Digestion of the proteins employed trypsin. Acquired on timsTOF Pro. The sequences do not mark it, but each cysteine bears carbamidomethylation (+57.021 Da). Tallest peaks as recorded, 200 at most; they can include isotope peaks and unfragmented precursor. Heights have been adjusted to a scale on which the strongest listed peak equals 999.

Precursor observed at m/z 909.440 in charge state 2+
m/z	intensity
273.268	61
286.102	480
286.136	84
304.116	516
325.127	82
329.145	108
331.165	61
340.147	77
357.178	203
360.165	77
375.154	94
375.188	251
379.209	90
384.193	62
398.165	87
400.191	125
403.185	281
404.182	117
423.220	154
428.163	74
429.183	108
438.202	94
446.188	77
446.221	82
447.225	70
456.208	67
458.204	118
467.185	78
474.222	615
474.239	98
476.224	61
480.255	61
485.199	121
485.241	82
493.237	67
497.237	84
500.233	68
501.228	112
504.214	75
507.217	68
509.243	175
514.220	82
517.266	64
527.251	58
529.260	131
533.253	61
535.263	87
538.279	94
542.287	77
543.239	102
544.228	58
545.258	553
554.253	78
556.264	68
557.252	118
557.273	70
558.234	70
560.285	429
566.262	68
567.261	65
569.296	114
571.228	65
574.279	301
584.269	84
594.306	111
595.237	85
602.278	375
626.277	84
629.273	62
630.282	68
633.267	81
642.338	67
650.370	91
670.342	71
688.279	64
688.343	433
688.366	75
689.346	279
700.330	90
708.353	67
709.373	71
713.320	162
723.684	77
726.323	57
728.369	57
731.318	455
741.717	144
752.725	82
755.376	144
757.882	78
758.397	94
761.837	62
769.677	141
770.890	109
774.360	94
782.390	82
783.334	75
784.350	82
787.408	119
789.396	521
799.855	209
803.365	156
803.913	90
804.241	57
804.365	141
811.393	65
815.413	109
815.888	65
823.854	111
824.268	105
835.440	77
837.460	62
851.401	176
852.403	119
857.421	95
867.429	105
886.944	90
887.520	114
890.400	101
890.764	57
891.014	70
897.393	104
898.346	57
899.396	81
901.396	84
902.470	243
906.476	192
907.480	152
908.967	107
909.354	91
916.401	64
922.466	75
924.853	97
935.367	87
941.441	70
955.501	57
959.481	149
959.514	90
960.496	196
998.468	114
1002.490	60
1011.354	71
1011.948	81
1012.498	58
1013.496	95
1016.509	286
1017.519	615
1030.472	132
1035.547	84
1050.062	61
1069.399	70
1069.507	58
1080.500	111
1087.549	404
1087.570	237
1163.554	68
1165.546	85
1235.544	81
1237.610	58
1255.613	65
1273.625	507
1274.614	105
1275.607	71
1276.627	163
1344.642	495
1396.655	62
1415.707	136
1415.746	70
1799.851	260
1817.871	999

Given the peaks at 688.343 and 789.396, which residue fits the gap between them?
The observed gap, 101.053, agrees with the residue mass of threonine (T), 101.048.

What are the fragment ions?
b3-H2O 286.102 | b3 304.116 | int AAGE 329.145 | int DVAA 357.178 | a4 375.188 | int QHI 379.209 | b4 403.185 | y4 423.220 | b5-H2O 456.208 | b5 474.222 | y9²⁺ 480.255 | a6 517.266 | b6-H2O 527.251 | b6 545.258 | y5 560.285 | b7-H2O 584.269 | b7 602.278 | y6 688.343 | y6 M+1 689.346 | y15²⁺ 708.353 | b8-H2O 713.320 | b8 731.318 | y16²⁺ 757.882 | b9-H2O 784.350 | y7 789.396 | y17²⁺ 815.413 | y18-NH3²⁺ 857.421 | y8 902.470 | b11 916.401 | y9 959.481 | y10 1016.509 | y11 1087.549 | y13-H2O 1255.613 | y13 1273.625 | y14 1344.642 | y15 1415.707 | prec 1817.871

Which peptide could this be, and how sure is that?
STDVAAGEAGGITQHIGAY - 99%

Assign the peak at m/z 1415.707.
The signal at m/z 1415.707 is annotated y15: the last 15 residues (AAGEAGGITQHIGAY), charge 1+.